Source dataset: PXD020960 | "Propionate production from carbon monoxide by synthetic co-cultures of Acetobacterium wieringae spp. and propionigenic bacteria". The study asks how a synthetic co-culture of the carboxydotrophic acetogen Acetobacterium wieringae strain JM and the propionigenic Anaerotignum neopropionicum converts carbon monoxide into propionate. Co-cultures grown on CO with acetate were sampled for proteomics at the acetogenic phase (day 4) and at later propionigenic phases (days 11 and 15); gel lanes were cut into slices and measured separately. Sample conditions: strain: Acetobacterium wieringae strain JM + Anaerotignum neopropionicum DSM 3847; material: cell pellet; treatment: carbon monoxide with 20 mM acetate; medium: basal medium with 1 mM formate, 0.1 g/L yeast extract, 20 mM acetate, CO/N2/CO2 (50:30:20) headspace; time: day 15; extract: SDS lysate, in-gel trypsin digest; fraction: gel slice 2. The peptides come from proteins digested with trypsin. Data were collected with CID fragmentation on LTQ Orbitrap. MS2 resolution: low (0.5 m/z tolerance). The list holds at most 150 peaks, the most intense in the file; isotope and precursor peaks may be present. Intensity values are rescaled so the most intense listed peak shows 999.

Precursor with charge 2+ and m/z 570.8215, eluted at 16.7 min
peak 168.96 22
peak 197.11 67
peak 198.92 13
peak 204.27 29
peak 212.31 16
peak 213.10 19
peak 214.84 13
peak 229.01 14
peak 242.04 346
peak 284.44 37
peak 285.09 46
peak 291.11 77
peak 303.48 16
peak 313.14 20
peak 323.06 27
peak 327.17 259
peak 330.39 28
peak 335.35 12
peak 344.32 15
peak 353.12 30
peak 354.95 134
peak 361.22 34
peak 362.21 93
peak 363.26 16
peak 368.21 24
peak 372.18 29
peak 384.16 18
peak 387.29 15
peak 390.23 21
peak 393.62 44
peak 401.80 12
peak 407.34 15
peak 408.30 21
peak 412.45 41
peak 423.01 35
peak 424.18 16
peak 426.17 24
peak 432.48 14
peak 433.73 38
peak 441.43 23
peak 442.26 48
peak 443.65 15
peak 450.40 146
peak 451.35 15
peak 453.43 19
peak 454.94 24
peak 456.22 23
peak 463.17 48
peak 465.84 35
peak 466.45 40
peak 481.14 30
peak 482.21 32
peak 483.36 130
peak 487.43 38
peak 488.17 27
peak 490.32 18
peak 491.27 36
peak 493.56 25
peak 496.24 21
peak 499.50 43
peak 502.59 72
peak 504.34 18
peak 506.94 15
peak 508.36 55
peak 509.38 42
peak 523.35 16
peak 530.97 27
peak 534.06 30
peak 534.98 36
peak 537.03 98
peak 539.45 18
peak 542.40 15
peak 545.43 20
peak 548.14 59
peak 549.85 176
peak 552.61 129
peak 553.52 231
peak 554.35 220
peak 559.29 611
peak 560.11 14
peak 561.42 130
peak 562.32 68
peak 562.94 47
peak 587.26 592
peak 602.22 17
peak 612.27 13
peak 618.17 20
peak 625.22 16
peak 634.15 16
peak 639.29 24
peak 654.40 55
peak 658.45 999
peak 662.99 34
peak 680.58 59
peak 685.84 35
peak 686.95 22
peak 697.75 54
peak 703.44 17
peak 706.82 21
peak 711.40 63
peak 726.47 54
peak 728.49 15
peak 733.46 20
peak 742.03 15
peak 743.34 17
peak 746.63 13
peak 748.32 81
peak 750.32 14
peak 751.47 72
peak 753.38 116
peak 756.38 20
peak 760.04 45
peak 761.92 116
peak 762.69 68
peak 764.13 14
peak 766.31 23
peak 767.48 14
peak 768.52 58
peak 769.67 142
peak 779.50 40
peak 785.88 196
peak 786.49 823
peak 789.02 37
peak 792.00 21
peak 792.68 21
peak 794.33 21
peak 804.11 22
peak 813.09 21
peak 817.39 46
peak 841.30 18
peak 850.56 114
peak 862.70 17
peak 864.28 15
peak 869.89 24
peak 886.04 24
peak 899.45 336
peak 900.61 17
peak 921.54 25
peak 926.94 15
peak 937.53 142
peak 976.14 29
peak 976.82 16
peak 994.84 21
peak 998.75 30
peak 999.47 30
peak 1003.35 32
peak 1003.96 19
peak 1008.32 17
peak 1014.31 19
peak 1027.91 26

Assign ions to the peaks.
mz,ion
204.27,y2
291.11,y3
362.21,y4
587.26,y6
658.45,y7
786.49,y8
899.45,y9
450.40,y9 2+
242.04,b3
354.95,b4
483.36,b5
779.50,b8
850.56,b9
937.53,b10
327.17,a4
363.26,y4 isotope
900.61,y9 isotope

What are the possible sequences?
AAVIQAPQASGK, secure

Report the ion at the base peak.
That's y7 at m/z 658.45, in other words the last 7 residues (APQASGK), charge 1+.

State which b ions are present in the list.
b3, b4, b5, b8, b9 and b10.

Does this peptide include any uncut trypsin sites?
Zero.

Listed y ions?
y2, y3, y4, y6, y7, y8 and y9.